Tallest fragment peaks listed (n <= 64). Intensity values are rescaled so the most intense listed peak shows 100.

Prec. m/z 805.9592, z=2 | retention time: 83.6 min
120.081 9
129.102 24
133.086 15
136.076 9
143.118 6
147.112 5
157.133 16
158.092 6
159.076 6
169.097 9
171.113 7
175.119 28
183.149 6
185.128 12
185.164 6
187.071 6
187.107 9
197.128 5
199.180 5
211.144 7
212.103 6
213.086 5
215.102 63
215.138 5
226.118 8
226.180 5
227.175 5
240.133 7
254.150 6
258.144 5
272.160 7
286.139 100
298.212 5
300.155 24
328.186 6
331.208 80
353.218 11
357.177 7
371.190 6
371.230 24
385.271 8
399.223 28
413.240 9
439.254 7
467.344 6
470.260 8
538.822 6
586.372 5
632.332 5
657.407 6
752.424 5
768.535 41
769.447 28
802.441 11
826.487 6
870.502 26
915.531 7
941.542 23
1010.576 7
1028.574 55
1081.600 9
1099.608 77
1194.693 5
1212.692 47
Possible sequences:
- VDAIIASATPLLDGVR (0.99)
Intensity explained: 70% | Bond coverage: 9 of 15 | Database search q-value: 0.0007 | Organism: Mycolicibacterium smegmatis | Measured neutral mass: 1609.904 Da
What each peak is: {"157.133": "int(AI-CO)", "158.092": "y1-NH3+", "159.076": "int(AS)", "175.119": "y1+", "183.149": "int(PL-CO)", "185.128": "int(AI)", "187.071": "int(DA)", "187.107": "a2+", "199.180": "int(II-CO)", "211.144": "int(PL)", "215.102": "b2+", "227.175": "int(II)", "254.150": "int(IAS-H2O)", "258.144": "a3+", "272.160": "int(IAS)", "286.139": "b3+", "298.212": "int(AII)", "300.155": "int(DAI)", "331.208": "y3+", "357.177": "int(SATP)", "371.230": "a4+", "399.223": "b4+", "413.240": "int(DAII)", "439.254": "int(PLLD)", "752.424": "y7-NH3+", "870.502": "y8+", "941.542": "y9+", "1028.574": "y10+", "1081.600": "y11-H2O+", "1099.608": "y11+", "1212.692": "y12+"}

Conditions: The sample material stems from Mycolicibacterium smegmatis MC2 155. Sample conditions: strain: MC2155; treatment: anti-FLAG co-immunoprecipitation. Proteolysis was carried out with trypsin. Run on Q Exactive.